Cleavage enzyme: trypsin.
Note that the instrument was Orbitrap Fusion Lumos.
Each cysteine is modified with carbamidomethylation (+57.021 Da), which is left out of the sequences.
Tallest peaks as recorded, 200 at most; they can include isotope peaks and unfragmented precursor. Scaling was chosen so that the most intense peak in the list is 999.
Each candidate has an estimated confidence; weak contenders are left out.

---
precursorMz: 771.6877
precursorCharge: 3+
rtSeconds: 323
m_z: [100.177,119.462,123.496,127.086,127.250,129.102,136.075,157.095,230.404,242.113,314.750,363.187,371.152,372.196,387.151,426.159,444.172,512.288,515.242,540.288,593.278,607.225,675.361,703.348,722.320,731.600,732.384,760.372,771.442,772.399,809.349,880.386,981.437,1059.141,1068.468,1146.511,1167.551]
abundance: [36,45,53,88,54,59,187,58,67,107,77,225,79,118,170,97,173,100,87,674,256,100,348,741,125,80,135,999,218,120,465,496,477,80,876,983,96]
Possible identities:
* RTGGPAYGPSSDVSTASETESEK (99%)
Chemical formula: C94H149N27O41; Calculated monoisotopic mass: 2312.0404 Da; Precursor error: +0.4 ppm; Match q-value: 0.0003; Neutral mass: 2312.041 Da
Labelled peaks: b8 760.372, b12 1146.511, y10 1068.468, b7 703.348, b6 540.288, y8 880.386, y9 981.437, y7 809.349, a7 675.361, y5 593.278, y3 363.187, immonium Y 136.075, int(PSSD) 387.151, y6 722.320, b4 372.196, int(GPS) 242.113, y1-H2O 129.102